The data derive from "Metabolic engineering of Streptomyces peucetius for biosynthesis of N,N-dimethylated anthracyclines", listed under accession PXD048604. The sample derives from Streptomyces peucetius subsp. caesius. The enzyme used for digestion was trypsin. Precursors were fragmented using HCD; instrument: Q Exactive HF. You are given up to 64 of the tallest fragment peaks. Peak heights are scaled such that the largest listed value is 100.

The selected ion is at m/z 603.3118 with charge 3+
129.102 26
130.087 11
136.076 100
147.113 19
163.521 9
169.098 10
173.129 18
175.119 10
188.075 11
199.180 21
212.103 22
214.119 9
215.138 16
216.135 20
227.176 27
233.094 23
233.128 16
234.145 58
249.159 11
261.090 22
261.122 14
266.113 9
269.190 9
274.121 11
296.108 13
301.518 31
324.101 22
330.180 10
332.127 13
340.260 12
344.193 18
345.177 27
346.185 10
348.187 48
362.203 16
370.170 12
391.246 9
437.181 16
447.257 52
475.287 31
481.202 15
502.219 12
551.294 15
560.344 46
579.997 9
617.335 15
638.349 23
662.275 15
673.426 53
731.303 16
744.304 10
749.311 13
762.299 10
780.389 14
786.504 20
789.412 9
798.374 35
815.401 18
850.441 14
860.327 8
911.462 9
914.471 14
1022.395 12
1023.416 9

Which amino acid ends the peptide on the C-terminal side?
Lysine, written K.

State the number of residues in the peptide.
It contains 16 residues.

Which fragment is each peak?
mz,ion
147.11,y1 +K
234.15,y2 +S
348.19,y3 +N
447.26,y4 +V
560.34,y5 +I
673.43,y6 +L
786.50,y7 +I
475.29,y8^2 +Y
261.09,b2 +ME
332.13,b3 +A
762.30,b7
129.10,y1-H2O
130.09,y1-NH3
216.14,y2-H2O
330.18,y3-H2O
233.09,a2
199.18,internal-IL-CO
214.12,internal-VN
227.18,internal-IL
233.13,internal-PY-CO
261.12,internal-PY
340.26,internal-ILI
136.08,immonium Y

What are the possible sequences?
* MEASLDDPYILIVNSK (99%)
Further peaks fit a co-eluting peptide: NPASEYSFLC(+57.02)YLQSK, 3+, precursor 602.95. Ions: b2 212.10, y3 362.20, b4 370.17, y5 638.35, b6 662.28, b7 749.31, y7 911.46